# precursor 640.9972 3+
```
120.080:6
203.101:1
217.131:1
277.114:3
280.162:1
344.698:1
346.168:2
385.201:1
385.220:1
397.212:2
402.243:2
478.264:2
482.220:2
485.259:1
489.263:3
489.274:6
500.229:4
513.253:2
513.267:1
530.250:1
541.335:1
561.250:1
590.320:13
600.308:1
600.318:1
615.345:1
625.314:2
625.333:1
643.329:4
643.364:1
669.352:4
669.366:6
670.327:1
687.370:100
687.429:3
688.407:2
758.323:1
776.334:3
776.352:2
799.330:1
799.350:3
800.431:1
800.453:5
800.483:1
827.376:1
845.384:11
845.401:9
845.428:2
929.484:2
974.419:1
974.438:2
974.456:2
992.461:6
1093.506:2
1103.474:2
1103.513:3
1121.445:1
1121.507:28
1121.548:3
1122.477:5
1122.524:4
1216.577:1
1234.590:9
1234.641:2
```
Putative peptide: FPTPSISDFEIPTSNIR [90%]
Mods: none | Elemental formula: C87H133N21O28 | Calculated mass: 1919.9629 Da | Share of listed intensity explained: 68% | Bonds covered: 7 of 16 | From protein: T-lymphocyte activation antigen CD80 (CD80, P33681) | Protein positions: 142-158 | Protein's organism: Homo sapiens | Precursor neutral mass: 1919.970 Da | Order not fixed by the main ion series: F1-D8, N15-R17
Fragment matches: y_3 = 402.24; y_4 = 489.27; y_5 = 590.32; y_6 = 687.37; y_7 = 800.45; b_8 = 845.40; b_9 = 992.46; b_10 = 1121.51; b_11 = 1234.59; y_3-NH3 = 385.22; y_6-H2O = 669.37; b_6-H2O = 625.33; b_9-H2O = 974.46; b_11-H2O = 1216.58; a_2 = 217.13; a_10 = 1093.51; internal-FE = 277.11; internal-PSISD = 500.23; imm(F) = 120.08

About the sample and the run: Biological source: Homo sapiens. Experimental condition: run type: fraction series; strain: IHW09061; material: HLA-homozygous B lymphoblastoid cells; medium: RPMI with 15% fetal bovine serum and sodium pyruvate; extract: HLA-DQ-bound peptides (SPVL3 antibody affinity eluate); fraction: RP-HPLC fraction 24. Protease: none. Spectra from TripleTOF 5600.